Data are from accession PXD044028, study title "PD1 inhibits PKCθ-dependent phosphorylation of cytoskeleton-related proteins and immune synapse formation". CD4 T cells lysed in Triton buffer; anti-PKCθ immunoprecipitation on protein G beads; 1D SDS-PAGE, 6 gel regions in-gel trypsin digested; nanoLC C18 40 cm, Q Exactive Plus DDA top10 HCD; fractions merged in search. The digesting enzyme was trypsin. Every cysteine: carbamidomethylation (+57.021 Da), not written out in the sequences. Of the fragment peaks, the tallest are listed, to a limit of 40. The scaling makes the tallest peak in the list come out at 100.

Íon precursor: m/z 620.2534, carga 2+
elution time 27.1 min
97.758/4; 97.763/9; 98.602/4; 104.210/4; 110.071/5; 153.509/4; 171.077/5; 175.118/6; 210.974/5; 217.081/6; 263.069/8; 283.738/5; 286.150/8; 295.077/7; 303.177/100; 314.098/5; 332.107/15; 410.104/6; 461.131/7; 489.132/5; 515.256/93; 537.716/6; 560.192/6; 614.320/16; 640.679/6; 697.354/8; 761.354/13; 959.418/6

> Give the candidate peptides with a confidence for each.
TDDM[+15.9949]M[+15.9949]VPDQR
ID confidence: almost certain

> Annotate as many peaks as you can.
303.177 (y(2)); 515.256 (y(4)); 614.320 (y(5)); 332.107 (b(3)); 761.354 (y(6)); 286.150 (y(2)-NH3); 263.069 (int DM[+15.9949]); 697.354 (y(6)-CH4SO); 461.131 (b(4)-H2O); 295.077 (int M[+15.9949]M[+15.9949]); 217.081 (b(2)); 175.118 (y(1)); 410.104 (int DM[+15.9949]M[+15.9949]); 959.418 (y(8)-CH4SO); 314.098 (b(3)-H2O)

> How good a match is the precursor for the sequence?
From the calculated m/z, 620.2526, an error of +1.2 ppm follows.

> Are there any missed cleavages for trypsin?
No missed sites.

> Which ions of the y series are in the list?
y1, y2, y4, y5 and y6.